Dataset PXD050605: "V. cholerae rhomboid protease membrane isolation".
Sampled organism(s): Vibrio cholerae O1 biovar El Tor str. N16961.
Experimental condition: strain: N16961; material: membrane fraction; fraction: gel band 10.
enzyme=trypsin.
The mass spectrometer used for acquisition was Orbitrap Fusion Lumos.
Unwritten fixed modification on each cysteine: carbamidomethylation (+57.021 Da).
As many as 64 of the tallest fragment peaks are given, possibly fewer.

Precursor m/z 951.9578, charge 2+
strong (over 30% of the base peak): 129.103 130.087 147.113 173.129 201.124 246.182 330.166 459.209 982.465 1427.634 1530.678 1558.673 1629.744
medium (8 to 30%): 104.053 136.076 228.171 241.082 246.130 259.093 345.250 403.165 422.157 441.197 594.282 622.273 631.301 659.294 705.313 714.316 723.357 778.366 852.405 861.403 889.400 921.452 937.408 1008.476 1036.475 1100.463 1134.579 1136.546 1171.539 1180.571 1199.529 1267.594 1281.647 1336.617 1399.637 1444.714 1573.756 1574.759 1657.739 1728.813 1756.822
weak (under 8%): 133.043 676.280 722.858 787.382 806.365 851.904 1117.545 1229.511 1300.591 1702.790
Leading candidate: SLEEYFGRPTSCMVVK (0.99)
Formula: C83H131N21O26S2
Calculated monoisotopic mass: 1901.9016 Da
Error: -0.3 ppm
Source protein: Small ribosomal subunit protein uS9 (rpsI, Q9KUF0)
Protein positions: 34-49
Observed mass: 1901.901 Da
Annotation:
104.053 imm(M)
129.103 y_1-H2O
130.087 y_1-NH3
133.043 imm(C(cam))
136.076 imm(Y)
147.113 y_1
173.129 a_2
201.124 b_2
228.171 y_2-H2O
241.082 internal-EE-H2O
246.182 y_2
259.093 internal-EE
330.166 b_3
345.250 y_3
422.157 internal-EEY
441.197 b_4-H2O
459.209 b_4
594.282 a_5
622.273 b_5
676.280 internal-PTSCMV
705.313 b_12-H2O++
714.316 b_12++
722.858 y_12++
723.357 y_6
787.382 y_13++
851.904 y_14++
852.405 y_14++ isotope
921.452 y_8
982.465 b_8
1117.545 y_10-NH3
1134.579 y_10
1180.571 b_10
1267.594 b_11
1281.647 y_11
1399.637 a_12
1427.634 b_12
1444.714 y_12
1530.678 a_13
1558.673 b_13
1573.756 y_13
1574.759 y_13 isotope
1629.744 a_14
1657.739 b_14
1702.790 y_14
1728.813 a_15
1756.822 b_15